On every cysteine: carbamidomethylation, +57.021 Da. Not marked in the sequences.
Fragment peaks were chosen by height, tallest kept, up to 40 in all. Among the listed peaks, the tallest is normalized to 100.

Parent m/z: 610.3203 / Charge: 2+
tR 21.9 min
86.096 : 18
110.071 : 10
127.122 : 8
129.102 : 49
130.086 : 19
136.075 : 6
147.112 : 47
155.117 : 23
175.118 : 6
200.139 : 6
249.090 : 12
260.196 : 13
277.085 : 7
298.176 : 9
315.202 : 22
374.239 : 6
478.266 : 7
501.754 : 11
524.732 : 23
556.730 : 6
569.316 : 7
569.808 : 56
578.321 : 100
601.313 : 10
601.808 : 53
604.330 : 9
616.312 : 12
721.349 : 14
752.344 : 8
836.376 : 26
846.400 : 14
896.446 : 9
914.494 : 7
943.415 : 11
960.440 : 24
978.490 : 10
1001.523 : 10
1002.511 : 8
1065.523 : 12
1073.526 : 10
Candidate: (+26.02)-KSM(+15.99)QVTENIK
Confidence in the match: 90%
Theoretical neutral mass: 1218.6278 Da | Precursor mass error: -1.5 ppm | Explained intensity: 66% | Cleavages seen: 6 of 9 | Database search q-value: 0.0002 | Observed mass: 1218.626 Da
Peak assignments:
mz,ion
578.32,precursor-CH4SO²⁺
601.81,precursor-NH3²⁺
129.10,y1-H2O
147.11,y1
960.44,b8
155.12,b1
130.09,y1-NH3
86.10,L/I immonium
846.40,b7
260.20,y2
616.31,b5
1065.52,y9
943.42,b8-NH3
1073.53,b9
1001.52,y9-CH4SO
978.49,y8
601.31,precursor-H2O²⁺
604.33,y5
896.45,b8-CH4SO
127.12,a1
914.49,y8-CH4SO
374.24,y3

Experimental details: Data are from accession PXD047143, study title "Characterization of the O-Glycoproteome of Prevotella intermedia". The analysed material came from Prevotella intermedia ATCC 25611 = DSM 20706. Sample details: strain: ATCC 25611. The protease here was trypsin. MS/MS acquired on Orbitrap Fusion Lumos.